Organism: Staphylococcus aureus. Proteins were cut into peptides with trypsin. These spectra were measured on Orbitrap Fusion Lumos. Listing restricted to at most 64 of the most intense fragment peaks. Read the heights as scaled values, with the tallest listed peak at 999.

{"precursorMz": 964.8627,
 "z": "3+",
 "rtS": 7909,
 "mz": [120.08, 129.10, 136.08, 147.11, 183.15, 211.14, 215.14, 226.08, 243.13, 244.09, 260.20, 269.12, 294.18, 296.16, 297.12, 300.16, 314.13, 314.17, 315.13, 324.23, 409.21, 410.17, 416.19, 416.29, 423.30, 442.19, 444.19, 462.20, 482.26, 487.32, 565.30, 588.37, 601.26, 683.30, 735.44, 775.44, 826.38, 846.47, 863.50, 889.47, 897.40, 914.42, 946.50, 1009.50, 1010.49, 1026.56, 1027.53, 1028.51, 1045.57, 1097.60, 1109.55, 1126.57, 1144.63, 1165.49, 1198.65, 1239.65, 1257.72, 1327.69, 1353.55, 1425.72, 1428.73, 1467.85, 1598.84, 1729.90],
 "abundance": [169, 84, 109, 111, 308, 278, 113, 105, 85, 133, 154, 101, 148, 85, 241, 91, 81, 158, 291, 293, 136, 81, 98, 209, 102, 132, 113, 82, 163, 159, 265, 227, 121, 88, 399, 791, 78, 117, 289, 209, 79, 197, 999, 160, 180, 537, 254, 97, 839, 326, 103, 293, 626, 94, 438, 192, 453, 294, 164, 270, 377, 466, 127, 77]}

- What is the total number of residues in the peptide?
  Peptide length = 28 residues.

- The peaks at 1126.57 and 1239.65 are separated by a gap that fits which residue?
  The residue mass of leucine or isoleucine (L/I) is 113.08, which matches the gap of 113.08.

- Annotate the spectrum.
  147.11 y1 | 294.18 y2 | 409.21 y3 | 565.30 y5 | 775.44 y7 | 889.47 y8 | 946.50 y9 | 1045.57 y10 | 1144.63 y11 | 1257.72 y12 | 1467.85 y14 | 243.13 b2 | 314.17 b3 | 914.42 b9 | 1126.57 b11 | 1239.65 b12 | 1425.72 b14 | 129.10 y1-18 | 296.16 b3-18 | 897.40 b9-17 | 1009.50 b10-18 | 1109.55 b11-17 | 215.14 a2 | 183.15 internal PI-28 | 211.14 internal PI | 269.12 internal GNP | 300.16 internal LGE | 324.23 internal PIL | 423.30 internal PILV | 482.26 internal PLGVD | 120.08 immonium F

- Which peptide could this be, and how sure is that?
  EIAIGDSNNLVLGEPILVVGNPLGVDFK
Match confidence: 99%
Runners-up: none
Likely interfering peptide: ENAFFDPNTEMGLTETAYQFTAGVLK [z=3] - 244.09 b2 | 260.20 y2 | 315.13 b3 | 416.29 y4 | 462.20 b4 | 487.32 y5 | 588.37 y6 | 735.44 y7 | 863.50 y8 | 1026.56 y9 | 1097.60 y10 | 1165.49 b10 | 1198.65 y11 | 1327.69 y12 | 1353.55 b12 | 1428.73 y13 | 1598.84 y15